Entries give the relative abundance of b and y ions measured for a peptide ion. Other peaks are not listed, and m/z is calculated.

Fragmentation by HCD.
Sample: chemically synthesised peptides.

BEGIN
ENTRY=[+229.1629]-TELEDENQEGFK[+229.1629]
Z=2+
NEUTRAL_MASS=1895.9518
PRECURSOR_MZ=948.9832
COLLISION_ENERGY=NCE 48
#m/z;intensity;assignment
331.218;57;b1+
376.276;36;y1+
460.260;100;b2+
523.344;9;y2+
573.345;22;b3+
580.366;17;y3+
702.387;14;b4+
709.408;5;y4+
817.414;36;b5+
946.457;5;b6+
1060.500;5;b7+
1188.558;2;b8+
END

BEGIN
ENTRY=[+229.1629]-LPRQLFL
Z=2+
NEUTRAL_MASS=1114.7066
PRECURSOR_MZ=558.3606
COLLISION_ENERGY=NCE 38
#m/z;intensity;assignment
132.102;10;y1+
279.170;44;y2+
343.254;82;b1+
362.737;30;b4++
419.279;27;b5++
440.307;3;b2+
492.813;40;b6++
596.408;16;b3+
676.414;4;y5+
724.467;4;b4+
773.467;100;y6+
837.551;6;b5+
END

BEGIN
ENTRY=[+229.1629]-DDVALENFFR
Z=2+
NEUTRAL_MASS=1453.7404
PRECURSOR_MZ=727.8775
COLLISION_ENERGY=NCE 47
#m/z;intensity;assignment
175.119;56;y1+
322.187;11;y2+
345.197;27;b1+
460.224;100;b2+
469.256;7;y3+
559.292;48;b3+
583.299;17;y4+
630.330;76;b4+
712.341;3;y5+
743.414;22;b5+
825.425;2;y6+
872.456;12;b6+
896.462;4;y7+
986.499;5;b7+
995.531;10;y8+
1110.558;4;y9+
END